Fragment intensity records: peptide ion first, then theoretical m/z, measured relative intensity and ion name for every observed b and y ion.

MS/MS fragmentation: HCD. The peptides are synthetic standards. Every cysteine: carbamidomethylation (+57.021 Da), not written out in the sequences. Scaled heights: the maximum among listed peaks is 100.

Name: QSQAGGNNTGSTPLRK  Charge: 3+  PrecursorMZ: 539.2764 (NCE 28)
147.113 7 y1+
216.098 31 b2+
344.156 6 b3+
415.194 4 b4+
430.253 4 y8++
487.275 5 y9++
513.351 15 y4+
544.296 6 y10++
572.807 15 y11++
601.318 100 y12++
614.398 4 y5+
636.836 69 y13++
700.866 53 y14++
744.382 8 y15++
758.452 27 y7+

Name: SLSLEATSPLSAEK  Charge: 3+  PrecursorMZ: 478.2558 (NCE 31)
147.113 17 y1+
201.123 100 b2+
276.155 3 y2+
288.155 3 b3+
322.684 4 y6++
347.193 6 y3+
434.225 20 y4+
547.309 9 y5+
644.361 16 y6+
731.393 7 y7+
832.441 7 y8+
903.478 15 y9+
1032.521 15 y10+

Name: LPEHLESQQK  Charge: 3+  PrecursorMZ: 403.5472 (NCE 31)
147.113 15 y1+
211.144 2 b2+
275.171 8 y2+
366.698 1 y6++
403.230 22 y3+
435.227 67 y7++
477.246 12 b4+
490.262 22 y4+
499.749 16 y8++
548.275 100 y9++
619.305 25 y5+
732.389 29 y6+
869.448 20 y7+
998.490 5 y8+

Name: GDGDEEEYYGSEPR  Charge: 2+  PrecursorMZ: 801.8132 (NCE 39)
173.056 31 b2+
175.119 25 y1+
230.077 10 b3+
272.172 100 y2+
345.104 12 b4+
545.268 44 y5+
708.331 57 y6+
871.394 55 y7+
1000.437 44 y8+
1129.480 24 y9+
1258.522 12 y10+

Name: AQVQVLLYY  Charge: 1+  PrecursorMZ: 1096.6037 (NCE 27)
200.103 36 b2+
299.171 38 b3+
345.145 11 y2+
427.230 51 b4+
458.229 3 y3+
526.298 85 b5+
571.313 2 y4+
639.382 100 b6+
670.381 3 y5+
752.466 59 b7+
798.440 4 y6+
897.508 5 y7+
915.530 23 b8+

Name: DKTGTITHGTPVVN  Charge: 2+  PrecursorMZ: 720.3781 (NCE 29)
133.061 32 y1+
232.129 56 y2+
244.129 26 b2+
345.177 13 b3+
428.250 51 y4+
506.757 19 b10++
555.283 22 b11++
604.817 100 b12++
616.330 5 b6+
654.351 70 b13++
662.865 5 y13++
723.378 10 y7+
824.426 12 y8+
854.437 15 b8+
911.458 8 b9+
937.510 5 y9+
1012.506 56 b10+
1038.558 6 y10+
1095.579 10 y11+
1196.627 23 y12+
1208.627 41 b12+
1307.695 11 b13+

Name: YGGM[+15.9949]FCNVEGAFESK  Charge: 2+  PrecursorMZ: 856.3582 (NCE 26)
147.113 13 y1+
221.092 6 b2+
234.145 66 y2+
278.114 26 b3+
363.187 35 y3+
425.149 50 b4+
510.256 68 y4+
572.217 23 b5+
581.293 17 y5+
638.314 88 y6+
644.287 6 y11++
717.805 18 y12++
732.248 18 b6+
746.316 24 y13++
767.357 100 y7+
774.827 21 y14++
846.291 10 b7+
866.425 35 y8+
945.359 24 b8+
980.468 58 y9+
1074.402 14 b9+
1131.423 3 b10+
1140.499 79 y10+
1202.460 19 b11+
1287.567 67 y11+
1349.529 8 b12+
1478.572 9 b13+

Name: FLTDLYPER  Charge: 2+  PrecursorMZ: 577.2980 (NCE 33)
175.119 14 y1+
261.160 24 b2+
304.162 1 y2+
362.207 3 b3+
401.214 34 y3+
477.234 4 b4+
564.278 40 y4+
590.318 1 b5+
677.362 48 y5+
792.389 32 y6+
850.435 1 b7+
893.436 100 y7+
1006.520 8 y8+